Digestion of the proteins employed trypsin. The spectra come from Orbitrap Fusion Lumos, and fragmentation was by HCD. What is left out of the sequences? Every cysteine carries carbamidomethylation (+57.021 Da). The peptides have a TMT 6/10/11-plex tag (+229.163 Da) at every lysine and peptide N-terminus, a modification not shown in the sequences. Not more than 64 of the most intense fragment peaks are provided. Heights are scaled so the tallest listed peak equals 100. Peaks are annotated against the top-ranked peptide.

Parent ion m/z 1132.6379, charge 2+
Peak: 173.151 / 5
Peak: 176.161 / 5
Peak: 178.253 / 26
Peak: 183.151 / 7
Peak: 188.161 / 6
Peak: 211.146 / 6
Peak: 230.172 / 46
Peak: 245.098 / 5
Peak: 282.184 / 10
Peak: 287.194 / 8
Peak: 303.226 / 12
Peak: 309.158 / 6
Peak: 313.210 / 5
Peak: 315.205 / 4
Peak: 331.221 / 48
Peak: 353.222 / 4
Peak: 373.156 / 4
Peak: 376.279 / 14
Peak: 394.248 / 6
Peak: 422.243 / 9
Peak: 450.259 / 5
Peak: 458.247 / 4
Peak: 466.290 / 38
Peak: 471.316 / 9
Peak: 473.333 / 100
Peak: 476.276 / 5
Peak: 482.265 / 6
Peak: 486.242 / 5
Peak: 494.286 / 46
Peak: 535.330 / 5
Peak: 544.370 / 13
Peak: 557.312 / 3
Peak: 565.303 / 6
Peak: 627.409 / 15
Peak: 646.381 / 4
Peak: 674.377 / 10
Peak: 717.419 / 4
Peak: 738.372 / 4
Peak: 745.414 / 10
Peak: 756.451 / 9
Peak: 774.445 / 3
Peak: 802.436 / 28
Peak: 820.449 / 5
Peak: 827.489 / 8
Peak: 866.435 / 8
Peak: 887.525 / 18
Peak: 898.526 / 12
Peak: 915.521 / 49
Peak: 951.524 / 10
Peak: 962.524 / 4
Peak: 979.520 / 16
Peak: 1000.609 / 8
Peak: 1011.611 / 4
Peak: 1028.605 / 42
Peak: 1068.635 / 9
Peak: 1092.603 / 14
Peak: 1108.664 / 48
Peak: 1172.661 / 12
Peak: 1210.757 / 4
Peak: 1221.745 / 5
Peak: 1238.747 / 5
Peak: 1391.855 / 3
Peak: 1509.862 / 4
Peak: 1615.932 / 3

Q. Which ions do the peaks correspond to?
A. 376.279 = y1; 473.333 = y2; 544.370 = y3; 820.449 = y5; 962.524 = y7; 1172.661 = y9; 331.221 = b1; 494.286 = b2; 738.372 = b4; 866.435 = b6; 979.520 = b7; 1092.603 = b8; 627.409 = y4-CH4SO; 674.377 = y4-NH3; 756.451 = y5-CH4SO; 802.436 = y5-H2O; 827.489 = y6-CH4SO; 898.526 = y7-CH4SO; 1011.611 = y8-CH4SO; 1108.664 = y9-CH4SO; 1221.745 = y10-CH4SO; 1391.855 = y12-CH4SO; 1509.862 = y13-NH3; 476.276 = b2-H2O; 745.414 = b5-CH4SO; 915.521 = b7-CH4SO; 1028.605 = b8-CH4SO; 1238.747 = b10-CH4SO; 303.226 = a1; 466.290 = a2; 951.524 = a7; 183.151 = int(IP-CO); 211.146 = int(IP); 245.098 = int(PM(ox)); 282.184 = int(PIA); 353.222 = int(PIAA); 373.156 = int(PM(ox)AG); 482.265 = int(PIAAE); 486.242 = int(PM(ox)AGL); 230.172 = intact tag

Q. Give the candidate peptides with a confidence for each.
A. TYPM(ox)AGLIPIAAEM(ox)APK (prob. 99%)

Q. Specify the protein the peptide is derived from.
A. Cobyrinate a,c-diamide synthase (cbiA, Q24Q43), residues 382 to 398.

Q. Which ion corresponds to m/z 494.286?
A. Ion b2 is the peak at m/z 494.286: the first 2 residues (TY), charge 1+.

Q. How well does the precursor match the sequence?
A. Taking 1132.6254 as the calculated m/z, the error equals +11.1 ppm.

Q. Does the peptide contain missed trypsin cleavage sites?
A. It has none.